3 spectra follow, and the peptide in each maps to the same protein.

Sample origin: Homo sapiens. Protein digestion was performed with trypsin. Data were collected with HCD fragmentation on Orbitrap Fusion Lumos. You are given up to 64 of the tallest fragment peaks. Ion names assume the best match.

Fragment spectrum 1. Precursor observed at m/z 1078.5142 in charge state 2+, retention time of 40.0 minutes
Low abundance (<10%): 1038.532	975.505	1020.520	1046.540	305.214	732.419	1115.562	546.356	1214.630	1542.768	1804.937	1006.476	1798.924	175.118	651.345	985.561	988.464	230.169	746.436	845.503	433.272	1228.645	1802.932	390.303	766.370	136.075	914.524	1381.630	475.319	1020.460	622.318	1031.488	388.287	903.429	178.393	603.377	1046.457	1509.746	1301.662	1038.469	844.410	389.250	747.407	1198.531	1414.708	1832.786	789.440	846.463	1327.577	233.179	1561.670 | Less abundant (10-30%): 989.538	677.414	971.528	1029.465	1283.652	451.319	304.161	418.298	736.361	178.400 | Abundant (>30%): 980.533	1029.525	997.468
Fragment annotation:
451.319: y1 +K(+304.21)
677.414: y3 +PE
844.410: y4 +S(+79.97)
418.298: b1 +(+304.21)-L
475.319: b2 +G
546.356: b3 +A
603.377: b4 +G
732.419: b5 +E
789.440: b6 +G
846.463: b7 +G
975.505: b8 +E
1046.540: b9 +A
746.436: y4-H3PO4
845.503: y5-H3PO4
1115.562: b10-H3PO4
1214.630: b11-H3PO4
1381.630: b12-H3PO4
390.303: a1
1029.525: p-H3PO4++
305.214: intact tag
Ranking:
1. (+304.21)-LGAGEGGEAS(+79.97)VS(+79.97)PEK(+304.21) | very high, 99%

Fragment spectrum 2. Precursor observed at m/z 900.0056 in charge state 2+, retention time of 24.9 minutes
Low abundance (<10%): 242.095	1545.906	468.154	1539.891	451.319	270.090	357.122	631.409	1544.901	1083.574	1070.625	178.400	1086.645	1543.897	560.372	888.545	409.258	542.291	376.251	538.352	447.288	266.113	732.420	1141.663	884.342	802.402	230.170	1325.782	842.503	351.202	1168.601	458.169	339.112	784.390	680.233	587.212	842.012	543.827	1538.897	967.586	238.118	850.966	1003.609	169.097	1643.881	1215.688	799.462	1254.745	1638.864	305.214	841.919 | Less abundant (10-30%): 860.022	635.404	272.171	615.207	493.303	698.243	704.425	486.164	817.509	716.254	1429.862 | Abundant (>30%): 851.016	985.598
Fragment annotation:
272.171: y2 +PR
1168.601: y7
376.251: b1 +(+304.21)-A
447.288: b2 +A
560.372: b3 +L
631.409: b4 +A
1070.625: y7-H3PO4
1141.663: y8-H3PO4
1254.745: y9-H3PO4
1325.782: y10-H3PO4
1429.862: b9-H3PO4
851.016: p-H3PO4++
305.214: intact tag
Ranking:
1. (+304.21)-AALAPAK(+304.21)ES(+79.97)PR | very high, 99%

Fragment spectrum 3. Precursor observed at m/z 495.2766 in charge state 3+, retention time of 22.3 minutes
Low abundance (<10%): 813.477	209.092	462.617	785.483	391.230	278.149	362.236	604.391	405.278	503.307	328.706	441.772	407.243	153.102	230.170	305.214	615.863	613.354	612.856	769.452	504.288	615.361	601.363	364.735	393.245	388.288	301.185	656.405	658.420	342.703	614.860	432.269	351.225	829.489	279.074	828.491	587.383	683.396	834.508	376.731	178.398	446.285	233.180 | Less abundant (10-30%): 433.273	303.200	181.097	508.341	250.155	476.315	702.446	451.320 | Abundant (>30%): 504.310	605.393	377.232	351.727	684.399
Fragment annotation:
451.320: y1 +K(+304.21)
508.341: y2 +G
605.393: y3 +P
303.200: y3++
702.446: y4 +P
351.727: y4++
362.236: b1 +(+304.21)-G
433.273: b2 +A
504.310: b3 +A
601.363: b4 +P
587.383: y3-H2O
785.483: y5-H3PO4
393.245: y5-H3PO4++
441.772: y6-H3PO4++
684.399: b5-H3PO4
405.278: a2
476.315: a3
462.617: p-H3PO4+++
279.074: internal PT(+79.97)
305.214: intact tag
Ranking:
1. (+304.21)-GAAPT(+79.97)PPGK(+304.21) | very high, 99%

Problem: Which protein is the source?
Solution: Treacle protein (TCOF1, Q13428).

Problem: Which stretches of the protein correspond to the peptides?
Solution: AALAPAKESPR (898-908), GAAPTPPGK (910-918), LGAGEGGEASVSPEK (1367-1381).

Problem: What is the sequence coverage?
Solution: Coverage by residue: 35 of 1488 (2%).